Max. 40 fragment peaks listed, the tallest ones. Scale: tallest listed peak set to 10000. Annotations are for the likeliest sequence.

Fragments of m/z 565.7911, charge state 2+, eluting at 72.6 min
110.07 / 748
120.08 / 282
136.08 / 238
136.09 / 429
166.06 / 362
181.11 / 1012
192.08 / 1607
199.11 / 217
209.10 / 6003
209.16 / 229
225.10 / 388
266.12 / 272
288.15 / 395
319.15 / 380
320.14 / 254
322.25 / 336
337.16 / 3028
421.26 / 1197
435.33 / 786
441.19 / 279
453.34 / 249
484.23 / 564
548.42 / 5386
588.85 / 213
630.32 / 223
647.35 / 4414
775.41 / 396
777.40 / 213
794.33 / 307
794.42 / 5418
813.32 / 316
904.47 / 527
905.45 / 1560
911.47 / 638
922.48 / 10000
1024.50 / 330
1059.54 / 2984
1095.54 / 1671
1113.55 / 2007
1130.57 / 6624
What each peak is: 110.07 (immonium H), 120.08 (immonium F), 181.11 (a2), 209.10 (b2), 266.12 (internal HQ), 319.15 (b3-H2O), 320.14 (b3-NH3), 337.16 (b3), 421.26 (y3), 484.23 (b4), 630.32 (y5-NH3), 647.35 (y5), 777.40 (y6-NH3), 794.42 (y6), 904.47 (y7-H2O), 905.45 (y7-NH3), 922.48 (y7), 1059.54 (y8), 1130.57 (prec)
Putative peptide: AHQFPEVRF (99%)
Calculated mass: 1129.5669 Da
Mass error: +0.7 ppm
Bonds covered: 5 of 8
Protein match: BOS complex subunit NCLN (NCLN, Q969V3)
Organism: Homo sapiens

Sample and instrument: Taxonomy: Homo sapiens. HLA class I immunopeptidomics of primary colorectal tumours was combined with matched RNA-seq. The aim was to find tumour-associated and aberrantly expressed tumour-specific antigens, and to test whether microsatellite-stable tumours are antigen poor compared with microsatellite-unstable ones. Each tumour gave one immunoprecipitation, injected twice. Sample details: material: primary tumor tissue (colon); clinical group: colorectal adenocarcinoma; extract: HLA class I peptides (W6/32 immunoprecipitation). The workflow contained no protease digestion step. Instrument for these spectra: Orbitrap Ascend.